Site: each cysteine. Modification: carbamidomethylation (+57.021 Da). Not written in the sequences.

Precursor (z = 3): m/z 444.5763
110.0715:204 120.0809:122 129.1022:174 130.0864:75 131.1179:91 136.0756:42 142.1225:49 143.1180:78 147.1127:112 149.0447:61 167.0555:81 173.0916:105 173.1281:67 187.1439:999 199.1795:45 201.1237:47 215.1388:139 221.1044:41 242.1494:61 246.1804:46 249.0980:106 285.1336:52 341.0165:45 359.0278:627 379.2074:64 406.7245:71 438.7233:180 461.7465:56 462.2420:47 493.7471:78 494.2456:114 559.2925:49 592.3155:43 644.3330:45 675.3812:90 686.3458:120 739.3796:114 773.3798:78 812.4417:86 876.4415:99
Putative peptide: TLIQHFQAM[+15.9949]VK, 99%
Mods: oxidation on M9
Calculated mass: 1330.7067 Da
Precursor error: +0.2 ppm
Intensity explained: 59%
Protein's organism: Homo sapiens
Order taken from the database: T1-L2, I3-Q4, Q7-M9
Peaks accounted for:
y1	147.1127
y2	246.1804
y5	592.3155
y6	739.3796
y7	876.4415
y7(2+)	438.7233
y9(2+)	559.2925
b2	215.1388
y1-H2O	129.1022
y1-NH3	130.0864
y6-CH4SO	675.3812
y7-CH4SO	812.4417
y7-CH4SO(2+)	406.7245
b8-NH3(2+)	461.7465
a2	187.1439
internal IQ	242.1494
internal HF	285.1336
internal IQH	379.2074
immonium H	110.0715
immonium F	120.0809

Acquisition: The sample derives from Homo sapiens. Recorded for this sample: material: urine; clinical group: healthy; extract: protein fraction (ultrafiltration retentate, digested); fraction: fraction 6; method: LC-MS/MS, Q Exactive. How were the ions fragmented? By HCD.